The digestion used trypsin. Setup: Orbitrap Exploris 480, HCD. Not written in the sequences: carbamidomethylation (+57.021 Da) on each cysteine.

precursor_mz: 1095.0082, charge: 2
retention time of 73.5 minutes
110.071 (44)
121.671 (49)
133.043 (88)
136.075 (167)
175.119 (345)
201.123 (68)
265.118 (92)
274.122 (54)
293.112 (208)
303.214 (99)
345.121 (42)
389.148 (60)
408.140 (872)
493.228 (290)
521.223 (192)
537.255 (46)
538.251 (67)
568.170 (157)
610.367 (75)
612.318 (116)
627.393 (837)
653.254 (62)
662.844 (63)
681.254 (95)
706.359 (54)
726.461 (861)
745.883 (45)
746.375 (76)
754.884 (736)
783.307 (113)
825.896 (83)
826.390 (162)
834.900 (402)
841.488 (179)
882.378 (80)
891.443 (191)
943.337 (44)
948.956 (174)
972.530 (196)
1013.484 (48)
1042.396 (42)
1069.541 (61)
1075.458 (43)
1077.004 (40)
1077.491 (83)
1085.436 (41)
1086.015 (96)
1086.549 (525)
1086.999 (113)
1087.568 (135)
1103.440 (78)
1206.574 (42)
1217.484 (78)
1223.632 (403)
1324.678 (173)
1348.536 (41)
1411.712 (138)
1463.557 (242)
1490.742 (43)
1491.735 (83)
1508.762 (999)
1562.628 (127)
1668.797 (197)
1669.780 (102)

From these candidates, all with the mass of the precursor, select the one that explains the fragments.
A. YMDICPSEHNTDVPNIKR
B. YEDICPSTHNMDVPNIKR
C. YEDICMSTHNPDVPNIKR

B, i.e. YEDICPSTHNMDVPNIKR. The matched b and y ions number 9 for A, 28 for B and 19 for C.

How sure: 99%
Matched peaks: 175.119: y_1, 303.214: y_2, 627.393: y_5, 726.461: y_6, 841.488: y_7, 972.530: y_8, 1223.632: y_10, 612.318: y_10++, 1324.678: y_11, 662.844: y_11++, 1411.712: y_12, 706.359: y_12++, 1508.762: y_13, 754.884: y_13++, 1668.797: y_14, 834.900: y_14++, 891.443: y_15++, 948.956: y_16++, 1013.484: y_17++, 293.112: b_2, 408.140: b_3, 521.223: b_4, 681.254: b_5, 1103.440: b_9, 1217.484: b_10, 1348.536: b_11, 1463.557: b_12, 1562.628: b_13, 610.367: y_5-NH3, 1069.541: y_9-NH3, 1490.742: y_13-H2O, 1491.735: y_13-NH3, 745.883: y_13-H2O++, 746.375: y_13-NH3++, 825.896: y_14-H2O++, 826.390: y_14-NH3++, 1085.436: b_9-H2O, 265.118: a_2, 493.228: a_4, 1075.458: a_9, 274.122: internal IC, 345.121: internal CPS, 389.148: internal DIC, 110.071: immonium H, 133.043: immonium C(cam), 136.075: immonium Y